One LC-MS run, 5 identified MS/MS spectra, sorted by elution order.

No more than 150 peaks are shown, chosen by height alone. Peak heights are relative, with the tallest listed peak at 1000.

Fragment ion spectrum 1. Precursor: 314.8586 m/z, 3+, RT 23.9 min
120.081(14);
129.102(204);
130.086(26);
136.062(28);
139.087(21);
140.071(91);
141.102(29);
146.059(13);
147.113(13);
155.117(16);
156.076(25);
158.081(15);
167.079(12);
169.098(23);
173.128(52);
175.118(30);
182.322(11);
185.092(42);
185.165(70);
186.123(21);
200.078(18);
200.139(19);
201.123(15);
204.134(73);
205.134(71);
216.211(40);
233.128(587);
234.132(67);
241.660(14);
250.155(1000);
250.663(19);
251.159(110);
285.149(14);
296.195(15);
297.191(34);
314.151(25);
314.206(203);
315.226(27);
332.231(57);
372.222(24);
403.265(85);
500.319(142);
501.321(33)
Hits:
* ETVIPAKGK 90%
Calculated mass: 941.5546 Da
Residues the ladder does not order: E1-I4
What each peak is:
- 129.102: y1-H2O
- 130.086: y1-NH3
- 147.113: y1
- 186.123: y2-H2O
- 204.134: y2
- 250.663: y5²⁺
- 332.231: y3
- 403.265: y4
- 500.319: y5
- 501.321: y5 isotope

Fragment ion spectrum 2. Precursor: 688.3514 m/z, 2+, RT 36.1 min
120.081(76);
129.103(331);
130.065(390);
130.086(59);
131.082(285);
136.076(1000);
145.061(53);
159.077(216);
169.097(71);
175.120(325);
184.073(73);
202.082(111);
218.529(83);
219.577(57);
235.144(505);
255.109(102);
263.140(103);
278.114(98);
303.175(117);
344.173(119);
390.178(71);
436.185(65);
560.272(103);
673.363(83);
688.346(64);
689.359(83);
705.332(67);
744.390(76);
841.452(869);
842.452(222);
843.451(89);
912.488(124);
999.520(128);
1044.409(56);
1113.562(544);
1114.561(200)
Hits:
* VYGGSAPALQEGAR 99%
Calculated mass: 1374.6892 Da
Residues the ladder does not order: V1-Y2, Q10-E11, G12-A13
What each peak is:
- 131.082: int SA-CO
- 136.076: imm(Y)
- 145.061: int GS
- 159.077: int SA
- 169.097: int AP
- 175.120: y1
- 184.073: int GGS-H2O
- 202.082: int GGS
- 235.144: a2
- 263.140: b2
- 278.114: int YGG
- 303.175: y3
- 560.272: y5
- 673.363: y6
- 688.346: precursor²⁺
- 744.390: y7
- 841.452: y8
- 842.452: y8 isotope
- 843.451: y8 2nd isotope
- 912.488: y9
- 999.520: y10
- 1113.562: y12
- 1114.561: y12 isotope

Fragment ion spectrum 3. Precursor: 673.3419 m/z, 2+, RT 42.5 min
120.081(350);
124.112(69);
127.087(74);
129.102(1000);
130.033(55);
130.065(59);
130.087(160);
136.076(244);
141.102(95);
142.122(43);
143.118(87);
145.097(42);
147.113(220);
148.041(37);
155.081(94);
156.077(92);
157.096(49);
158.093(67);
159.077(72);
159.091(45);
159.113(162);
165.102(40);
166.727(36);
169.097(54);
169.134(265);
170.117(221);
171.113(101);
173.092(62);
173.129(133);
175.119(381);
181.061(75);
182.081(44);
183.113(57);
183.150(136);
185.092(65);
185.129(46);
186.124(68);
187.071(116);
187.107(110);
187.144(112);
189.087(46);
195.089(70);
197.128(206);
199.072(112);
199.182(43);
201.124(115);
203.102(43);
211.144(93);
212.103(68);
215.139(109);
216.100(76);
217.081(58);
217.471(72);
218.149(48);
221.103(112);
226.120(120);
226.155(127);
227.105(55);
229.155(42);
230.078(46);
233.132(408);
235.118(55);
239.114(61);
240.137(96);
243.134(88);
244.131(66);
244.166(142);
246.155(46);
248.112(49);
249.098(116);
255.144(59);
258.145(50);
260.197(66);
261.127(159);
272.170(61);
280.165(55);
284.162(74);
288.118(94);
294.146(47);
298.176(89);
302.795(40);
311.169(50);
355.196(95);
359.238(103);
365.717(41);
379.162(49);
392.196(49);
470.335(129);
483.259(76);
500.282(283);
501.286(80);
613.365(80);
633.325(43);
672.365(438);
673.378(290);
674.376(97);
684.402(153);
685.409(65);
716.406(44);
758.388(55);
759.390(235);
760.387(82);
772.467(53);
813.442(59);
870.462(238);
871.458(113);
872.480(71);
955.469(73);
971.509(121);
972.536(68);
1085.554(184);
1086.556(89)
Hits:
* M(+15.99)LNTGEALPVER 99%
Calculated mass: 1344.6708 Da
Residues the ladder does not order: M1-L2, P9-E11
What each peak is:
- 158.093: y1-NH3
- 175.119: y1
- 197.128: b2-CH4SO
- 233.132: a2
- 261.127: b2
- 288.118: int TGE
- 311.169: b3-CH4SO
- 483.259: y4-NH3
- 500.282: y4
- 501.286: y4 isotope
- 613.365: y5
- 684.402: y6
- 685.409: y6 isotope
- 813.442: y7
- 870.462: y8
- 871.458: y8 isotope
- 971.509: y9
- 1085.554: y10
- 1086.556: y10 isotope

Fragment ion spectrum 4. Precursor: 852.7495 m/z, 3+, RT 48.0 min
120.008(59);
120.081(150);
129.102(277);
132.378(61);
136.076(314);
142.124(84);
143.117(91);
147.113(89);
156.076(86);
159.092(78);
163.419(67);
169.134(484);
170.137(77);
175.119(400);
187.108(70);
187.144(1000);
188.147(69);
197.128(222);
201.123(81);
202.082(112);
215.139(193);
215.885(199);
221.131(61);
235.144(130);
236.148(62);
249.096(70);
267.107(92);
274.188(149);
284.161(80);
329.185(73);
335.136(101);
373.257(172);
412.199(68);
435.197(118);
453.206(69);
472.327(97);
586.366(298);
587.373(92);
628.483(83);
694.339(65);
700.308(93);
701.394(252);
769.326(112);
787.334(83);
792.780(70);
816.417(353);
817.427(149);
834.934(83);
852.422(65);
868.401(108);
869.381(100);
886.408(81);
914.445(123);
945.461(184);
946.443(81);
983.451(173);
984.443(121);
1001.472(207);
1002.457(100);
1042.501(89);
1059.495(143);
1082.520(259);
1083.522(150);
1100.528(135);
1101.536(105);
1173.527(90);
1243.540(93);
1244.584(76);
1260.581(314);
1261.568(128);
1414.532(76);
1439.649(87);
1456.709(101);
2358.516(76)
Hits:
* TIGNYVHESVPVSNNEDDNVVVR 99%
Calculated mass: 2555.2252 Da
Residues the ladder does not order: T1-I2, G3-E8, P11-V12
What each peak is:
- 136.076: imm(Y)
- 175.119: y1
- 187.108: int SV
- 187.144: a2
- 188.147: a2 isotope
- 197.128: b2-H2O
- 202.082: int SN
- 215.139: b2
- 249.096: int HE-H2O
- 267.107: int HE
- 274.188: y2
- 284.161: int SVP
- 335.136: int GNY
- 373.257: y3
- 453.206: int VHES
- 472.327: y4
- 586.366: y5
- 587.373: y5 isotope
- 701.394: y6
- 816.417: y7
- 817.427: y7 isotope
- 914.445: b8
- 945.461: y8
- 946.443: y17-NH3²⁺
- 983.451: b9-H2O
- 1001.472: b9
- 1059.495: y9
- 1082.520: b10-H2O
- 1083.522: b10-H2O isotope
- 1100.528: b10
- 1101.536: b10 isotope
- 1173.527: y10
- 1243.540: y11-NH3
- 1260.581: y11
- 1439.649: y13-NH3
- 1456.709: y13

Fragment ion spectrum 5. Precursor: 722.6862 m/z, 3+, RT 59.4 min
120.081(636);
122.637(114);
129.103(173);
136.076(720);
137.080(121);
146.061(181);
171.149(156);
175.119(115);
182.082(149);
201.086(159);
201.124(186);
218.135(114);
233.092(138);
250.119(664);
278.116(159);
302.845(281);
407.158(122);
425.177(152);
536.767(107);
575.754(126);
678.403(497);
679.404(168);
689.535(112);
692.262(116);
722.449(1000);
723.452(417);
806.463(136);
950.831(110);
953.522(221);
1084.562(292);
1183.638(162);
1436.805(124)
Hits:
* NYFAETEQVMFQPGHIVR 90%
Calculated mass: 2165.0364 Da
Residues the ladder does not order: N1-Y2, A4-Q8, P13-V17
What each peak is:
- 120.081: imm(F)
- 136.076: imm(Y)
- 137.080: imm(Y) isotope
- 175.119: y1
- 201.086: int AE
- 250.119: a2
- 278.116: b2
- 425.177: b3
- 678.403: y6
- 679.404: y6 isotope
- 806.463: y7
- 953.522: y8
- 1084.562: y9
- 1183.638: y10

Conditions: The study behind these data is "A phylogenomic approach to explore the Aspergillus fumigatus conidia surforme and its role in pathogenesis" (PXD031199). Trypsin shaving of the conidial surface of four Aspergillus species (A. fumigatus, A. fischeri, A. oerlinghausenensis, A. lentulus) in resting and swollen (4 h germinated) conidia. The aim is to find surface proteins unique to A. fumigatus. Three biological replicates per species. Trypsin shaving of 1e9 conidia for 5 min at 37 C, filtered, acidified, dried; nanoLC (C18, 90 min gradient) on Q Exactive HF, Top15 DDA, positive mode. Sample details: material: conidial surface peptides (trypsin shaving); medium: potato dextrose agar. The proteins were cleaved with trypsin. The instrument used was Q Exactive HF.